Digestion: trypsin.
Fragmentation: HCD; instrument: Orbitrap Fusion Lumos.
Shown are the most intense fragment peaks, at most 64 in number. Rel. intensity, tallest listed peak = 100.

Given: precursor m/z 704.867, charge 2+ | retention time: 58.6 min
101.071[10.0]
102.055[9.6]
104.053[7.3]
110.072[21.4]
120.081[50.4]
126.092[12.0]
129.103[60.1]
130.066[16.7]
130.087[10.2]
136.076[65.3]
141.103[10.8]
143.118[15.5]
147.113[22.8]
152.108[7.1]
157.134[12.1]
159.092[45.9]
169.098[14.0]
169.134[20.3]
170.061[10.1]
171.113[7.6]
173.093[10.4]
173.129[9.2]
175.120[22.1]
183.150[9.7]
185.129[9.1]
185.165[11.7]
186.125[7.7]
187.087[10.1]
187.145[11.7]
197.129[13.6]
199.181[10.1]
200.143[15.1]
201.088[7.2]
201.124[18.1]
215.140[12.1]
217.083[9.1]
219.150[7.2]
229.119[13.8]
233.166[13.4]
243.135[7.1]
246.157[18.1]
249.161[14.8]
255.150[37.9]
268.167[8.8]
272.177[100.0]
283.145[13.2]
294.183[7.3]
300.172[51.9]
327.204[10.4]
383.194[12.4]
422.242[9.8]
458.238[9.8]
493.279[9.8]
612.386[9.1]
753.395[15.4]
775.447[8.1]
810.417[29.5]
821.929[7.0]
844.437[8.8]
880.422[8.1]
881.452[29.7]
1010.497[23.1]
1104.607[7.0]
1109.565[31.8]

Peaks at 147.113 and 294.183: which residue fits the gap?
That is a gap of 147.070, so it matches phenylalanine (F) (residue mass 147.068).

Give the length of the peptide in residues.
Residue count: 12.

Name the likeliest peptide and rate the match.
WLVEAGPYAQFK
Confidence: 99%

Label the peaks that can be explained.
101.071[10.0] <immonium Q>
102.055[9.6] <immonium E>
104.053[7.3] <unknown>
110.072[21.4] <unknown>
120.081[50.4] <immonium F>
126.092[12.0] <unknown>
129.103[60.1] <y1-H2O>
130.066[16.7] <unknown>
130.087[10.2] <y1-NH3>
136.076[65.3] <immonium Y>
141.103[10.8] <unknown>
143.118[15.5] <unknown>
147.113[22.8] <y1>
152.108[7.1] <unknown>
157.134[12.1] <unknown>
159.092[45.9] <immonium W>
169.098[14.0] <unknown>
169.134[20.3] <unknown>
170.061[10.1] <unknown>
171.113[7.6] <unknown>
173.093[10.4] <internal EA-CO>
173.129[9.2] <unknown>
175.120[22.1] <unknown>
183.150[9.7] <unknown>
185.129[9.1] <unknown>
185.165[11.7] <unknown>
186.125[7.7] <unknown>
187.087[10.1] <unknown>
187.145[11.7] <unknown>
197.129[13.6] <unknown>
199.181[10.1] <unknown>
200.143[15.1] <unknown>
201.088[7.2] <internal EA>
201.124[18.1] <internal VE-CO>
215.140[12.1] <unknown>
217.083[9.1] <unknown>
219.150[7.2] <unknown>
229.119[13.8] <internal VE>
233.166[13.4] <unknown>
243.135[7.1] <unknown>
246.157[18.1] <unknown>
249.161[14.8] <unknown>
255.150[37.9] <unknown>
268.167[8.8] <unknown>
272.177[100.0] <a2>
283.145[13.2] <unknown>
294.183[7.3] <y2>
300.172[51.9] <b2>
327.204[10.4] <unknown>
383.194[12.4] <unknown>
422.242[9.8] <y3>
458.238[9.8] <unknown>
493.279[9.8] <y4>
612.386[9.1] <unknown>
753.395[15.4] <b7>
775.447[8.1] <unknown>
810.417[29.5] <y7>
821.929[7.0] <unknown>
844.437[8.8] <unknown>
880.422[8.1] <unknown>
881.452[29.7] <y8>
1010.497[23.1] <y9>
1104.607[7.0] <unknown>
1109.565[31.8] <y10>

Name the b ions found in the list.
b2 and b7.

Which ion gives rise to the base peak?
The peak at m/z 272.177 comes from a2, that is, the first 2 residues (WL), charge 1+, minus CO.